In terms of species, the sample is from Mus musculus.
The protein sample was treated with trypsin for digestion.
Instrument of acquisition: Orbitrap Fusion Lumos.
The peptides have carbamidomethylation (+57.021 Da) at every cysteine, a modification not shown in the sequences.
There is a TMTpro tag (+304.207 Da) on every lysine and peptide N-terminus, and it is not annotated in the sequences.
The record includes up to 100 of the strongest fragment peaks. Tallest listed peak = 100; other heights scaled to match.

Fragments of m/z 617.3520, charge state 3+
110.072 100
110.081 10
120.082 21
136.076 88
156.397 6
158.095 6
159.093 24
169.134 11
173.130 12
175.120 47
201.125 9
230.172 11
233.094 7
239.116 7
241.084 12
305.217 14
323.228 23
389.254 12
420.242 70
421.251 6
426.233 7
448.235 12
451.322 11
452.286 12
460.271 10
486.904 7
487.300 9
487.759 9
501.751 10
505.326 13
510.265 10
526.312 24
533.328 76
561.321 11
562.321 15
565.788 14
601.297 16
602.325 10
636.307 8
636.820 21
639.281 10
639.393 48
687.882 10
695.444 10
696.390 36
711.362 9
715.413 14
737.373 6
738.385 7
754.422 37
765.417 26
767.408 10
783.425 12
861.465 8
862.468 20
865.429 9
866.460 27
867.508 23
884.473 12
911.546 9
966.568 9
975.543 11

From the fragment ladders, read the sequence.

Taking the precursor at m/z 617.3520 with its charge of 3+, we get a neutral mass of 1849.034 Da.

y series, reading in from the C-terminus, initial value water plus a proton (19.018):
y1 175.120: +156.102 = R
y3 389.254: +214.134 = a gap that fits L/I + T (order open)
y4 526.312: +137.058 = H
y5 639.393: +113.081 = L/I
y6 754.422: +115.029 = D
y7 867.508: +113.086 = L/I
y8 966.568: +99.060 = V
From the end of the y ladder to the whole peptide (MH+): 883.47 = an unread stretch

b series from the N-terminal end, starting value H+ (1.007):
b1 420.242: +419.235 = D with the terminal +304.21
b2 533.328: +113.086 = L/I
b3 696.390: +163.062 = Y
b4 783.425: +87.035 = S
b5 884.473: +101.048 = T

The steps fix DLYSTVLDLH{214.134}R, where a mass stands for residues that they leave open. Read L as L or I.

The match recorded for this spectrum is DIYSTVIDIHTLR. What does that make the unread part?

TL weighs 214.132, for the gap of 214.134.
The whole peptide comes to 1849.027 Da, against 1849.034 measured.

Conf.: 99%
Assignments:
* 175.120 = y1
* 389.254 = y3
* 526.312 = y4
* 639.393 = y5
* 754.422 = y6
* 867.508 = y7
* 966.568 = y8
* 420.242 = b1
* 533.328 = b2
* 696.390 = b3
* 783.425 = b4
* 884.473 = b5
* 158.095 = y1-NH3
* 765.417 = b4-H2O
* 866.460 = b5-H2O
* 505.326 = a2
* 173.130 = internal TV-CO
* 201.125 = internal TV
* 239.116 = internal HT
* 110.072 = Imm-H
* 136.076 = Imm-Y
* 305.217 = tag ion